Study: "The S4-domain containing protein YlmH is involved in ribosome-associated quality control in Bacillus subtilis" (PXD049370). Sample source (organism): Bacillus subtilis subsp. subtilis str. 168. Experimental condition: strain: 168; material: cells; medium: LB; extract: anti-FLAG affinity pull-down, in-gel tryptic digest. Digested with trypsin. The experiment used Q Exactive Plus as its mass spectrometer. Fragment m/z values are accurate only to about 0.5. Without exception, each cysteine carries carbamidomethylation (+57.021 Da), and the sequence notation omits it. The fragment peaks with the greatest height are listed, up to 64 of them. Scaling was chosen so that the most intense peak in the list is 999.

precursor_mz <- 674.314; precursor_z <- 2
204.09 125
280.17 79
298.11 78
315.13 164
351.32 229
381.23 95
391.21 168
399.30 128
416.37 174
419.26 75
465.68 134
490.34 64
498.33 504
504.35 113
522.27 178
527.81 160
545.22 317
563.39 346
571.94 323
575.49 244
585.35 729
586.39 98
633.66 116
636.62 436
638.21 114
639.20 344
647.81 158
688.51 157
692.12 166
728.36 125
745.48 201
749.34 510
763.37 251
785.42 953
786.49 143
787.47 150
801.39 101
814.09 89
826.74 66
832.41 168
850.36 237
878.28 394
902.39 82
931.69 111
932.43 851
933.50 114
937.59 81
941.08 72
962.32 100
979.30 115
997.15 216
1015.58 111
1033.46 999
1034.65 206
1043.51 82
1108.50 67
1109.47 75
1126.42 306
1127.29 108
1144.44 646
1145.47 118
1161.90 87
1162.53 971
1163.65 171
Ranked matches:
1) GQETFEASFFGK	secure, 99%
Chemical formula: C62H86N14O20; Intensity explained: 64%; Bond coverage: 9 of 11; From protein: DNA topoisomerase 1 (topA, P39814); Species: Bacillus subtilis; Neutral mass: 1346.613 Da
Fragment matches: y(2) = 204.09, b(3)-NH3 = 298.11, b(3) = 315.13, y(3) = 351.32, b(4)-NH3 = 399.30, b(4) = 416.37, y(4) = 498.33, b(5)-H2O = 545.22, b(5) = 563.39, y(5) = 585.35, y(5) isotope = 586.39, b(6) = 692.12, b(7)-H2O = 745.48, b(7) = 763.37, y(7) = 785.42, y(7) isotope = 786.49, b(8)-H2O = 832.41, b(8) = 850.36, y(8) = 932.43, y(8) isotope = 933.50, b(9)-H2O = 979.30, y(9)-H2O = 1015.58, y(9) = 1033.46, y(9) isotope = 1034.65, b(10)-H2O = 1126.42, b(10)-H2O isotope = 1127.29, b(10) = 1144.44, b(10) isotope = 1145.47, y(10) = 1162.53, y(10) isotope = 1163.65